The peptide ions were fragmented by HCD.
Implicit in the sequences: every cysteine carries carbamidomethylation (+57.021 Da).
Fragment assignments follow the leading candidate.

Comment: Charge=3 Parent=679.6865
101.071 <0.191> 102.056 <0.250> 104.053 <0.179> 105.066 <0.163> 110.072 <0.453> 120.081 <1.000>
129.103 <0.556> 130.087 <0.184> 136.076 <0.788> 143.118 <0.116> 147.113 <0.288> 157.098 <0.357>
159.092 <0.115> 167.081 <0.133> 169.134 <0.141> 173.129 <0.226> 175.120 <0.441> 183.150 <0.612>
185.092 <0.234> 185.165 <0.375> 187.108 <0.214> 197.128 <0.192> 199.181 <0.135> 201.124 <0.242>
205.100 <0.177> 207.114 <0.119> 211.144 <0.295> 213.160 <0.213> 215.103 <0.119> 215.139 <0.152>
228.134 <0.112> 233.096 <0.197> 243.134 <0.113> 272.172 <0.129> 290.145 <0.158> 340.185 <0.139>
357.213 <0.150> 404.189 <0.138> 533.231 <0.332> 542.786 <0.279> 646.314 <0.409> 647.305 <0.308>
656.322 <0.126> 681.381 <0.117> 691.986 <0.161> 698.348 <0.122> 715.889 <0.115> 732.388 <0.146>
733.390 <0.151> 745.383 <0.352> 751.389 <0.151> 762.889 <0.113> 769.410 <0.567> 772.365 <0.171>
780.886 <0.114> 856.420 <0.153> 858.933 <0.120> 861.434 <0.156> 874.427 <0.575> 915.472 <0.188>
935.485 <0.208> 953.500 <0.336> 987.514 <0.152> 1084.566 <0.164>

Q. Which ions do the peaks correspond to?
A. 175.12 is y1 | 290.15 is y2 | 404.19 is y3 | 533.23 is y4 | 646.31 is y5 | 745.38 is y6 | 874.43 is y7 | 987.51 is y8 | 1084.57 is y9 | 542.79 is y9(2+) | 357.21 is b3 | 656.32 is b6 | 769.41 is b7 | 953.50 is b9 | 856.42 is y7-18 | 340.19 is b3-17 | 935.49 is b9-18 | 681.38 is int PIQ[Deamidated]VIE | 102.06 is imm(E)

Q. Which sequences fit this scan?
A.
1. KLDPDSIPSPIQ[Deamidated]VIENDR, almost certain, 99%

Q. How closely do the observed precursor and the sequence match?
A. The calculated m/z equals 679.6881; accordingly, the error equals -2.4 ppm.

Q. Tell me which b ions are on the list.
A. b3, b6, b7 and b9.